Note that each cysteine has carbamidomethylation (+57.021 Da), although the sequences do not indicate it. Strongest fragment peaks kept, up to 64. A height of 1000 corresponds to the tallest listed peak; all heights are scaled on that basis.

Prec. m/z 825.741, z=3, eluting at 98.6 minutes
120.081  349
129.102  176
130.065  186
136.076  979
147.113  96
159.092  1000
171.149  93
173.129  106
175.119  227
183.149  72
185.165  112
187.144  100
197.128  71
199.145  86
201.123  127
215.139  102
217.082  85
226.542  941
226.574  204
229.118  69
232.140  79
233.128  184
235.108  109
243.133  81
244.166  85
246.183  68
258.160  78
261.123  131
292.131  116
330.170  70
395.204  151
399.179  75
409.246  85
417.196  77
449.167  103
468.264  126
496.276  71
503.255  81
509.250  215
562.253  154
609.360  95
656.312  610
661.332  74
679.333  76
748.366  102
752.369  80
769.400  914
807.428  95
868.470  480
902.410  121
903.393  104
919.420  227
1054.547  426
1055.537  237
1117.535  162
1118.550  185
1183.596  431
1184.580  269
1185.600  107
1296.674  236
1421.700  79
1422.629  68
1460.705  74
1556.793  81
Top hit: AAYQTNVGNPYLEWVLFNYGR, probability 99%
PTMs: none
Theoretical neutral mass: 2474.2019 Da
Cleavages seen: 12 of 20
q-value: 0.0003
From protein: Uncharacterized protein (FOMPIDRAFT_124342, S8F960)
Position in protein: 370-390
Fragment assignments: 120.081 = imm. F; 136.076 = imm. Y; 159.092 = imm. W; 175.119 = y1; 215.139 = int(LE-CO); 232.140 = y2; 233.128 = int(PY-CO); 235.108 = int(AY); 243.133 = int(LE); 261.123 = int(PY); 292.131 = int(YQ); 395.204 = y3; 509.250 = y4; 656.312 = y5; 748.366 = b7; 752.369 = y6-NH3; 769.400 = y6; 868.470 = y7; 902.410 = b9-NH3; 919.420 = b9; 1054.547 = y8; 1183.596 = y9; 1296.674 = y10; 1556.793 = y12

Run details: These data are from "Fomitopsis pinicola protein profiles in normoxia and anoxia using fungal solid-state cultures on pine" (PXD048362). The sample material stems from Fomitopsis pinicola. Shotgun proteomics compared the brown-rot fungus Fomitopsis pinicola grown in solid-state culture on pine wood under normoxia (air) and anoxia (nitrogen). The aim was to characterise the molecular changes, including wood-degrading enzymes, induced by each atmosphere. The digestion used trypsin. Measurements were performed with Orbitrap Exploris 480 as the instrument.